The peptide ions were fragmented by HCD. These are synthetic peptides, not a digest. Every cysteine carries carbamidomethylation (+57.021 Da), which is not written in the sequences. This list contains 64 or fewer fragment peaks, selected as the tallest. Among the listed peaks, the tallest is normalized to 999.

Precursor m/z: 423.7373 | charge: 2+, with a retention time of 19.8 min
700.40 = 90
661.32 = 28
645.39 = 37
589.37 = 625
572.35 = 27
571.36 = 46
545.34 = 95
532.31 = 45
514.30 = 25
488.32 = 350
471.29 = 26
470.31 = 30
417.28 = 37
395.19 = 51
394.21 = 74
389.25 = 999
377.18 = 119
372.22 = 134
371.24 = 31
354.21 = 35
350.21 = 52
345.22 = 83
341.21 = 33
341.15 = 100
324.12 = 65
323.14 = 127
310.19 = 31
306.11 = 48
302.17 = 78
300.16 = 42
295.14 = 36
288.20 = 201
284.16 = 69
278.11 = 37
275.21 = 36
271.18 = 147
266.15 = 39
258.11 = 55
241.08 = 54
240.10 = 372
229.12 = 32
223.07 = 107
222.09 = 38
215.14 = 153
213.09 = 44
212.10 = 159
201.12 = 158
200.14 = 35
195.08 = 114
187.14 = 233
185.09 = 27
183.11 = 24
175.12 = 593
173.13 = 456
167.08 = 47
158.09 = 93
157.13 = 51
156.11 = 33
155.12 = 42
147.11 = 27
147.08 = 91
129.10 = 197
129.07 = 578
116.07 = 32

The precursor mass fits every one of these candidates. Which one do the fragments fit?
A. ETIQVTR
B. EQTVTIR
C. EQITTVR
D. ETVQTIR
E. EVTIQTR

Answer: B, EQTVTIR. Ion matches (b and y): 1 for A, 6 for B, 3 for C, 3 for D and 2 for E.

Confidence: 99%
Marked peaks:
- 158.09: y1-NH3
- 173.13: internal-TV-CO
- 175.12: y1
- 183.11: internal-TV-H2O
- 187.14: internal-TI-CO
- 201.12: internal-TV
- 215.14: internal-TI
- 240.10: b2-H2O
- 241.08: b2-NH3
- 258.11: b2
- 271.18: y2-NH3
- 284.16: internal-TVT-H2O
- 288.20: y2
- 302.17: internal-TVT
- 341.15: b3-H2O
- 350.21: y6-H2O++
- 371.24: y3-H2O
- 372.22: y3-NH3
- 389.25: y3
- 470.31: y4-H2O
- 471.29: y4-NH3
- 488.32: y4
- 571.36: y5-H2O
- 589.37: y5
- 700.40: y6-NH3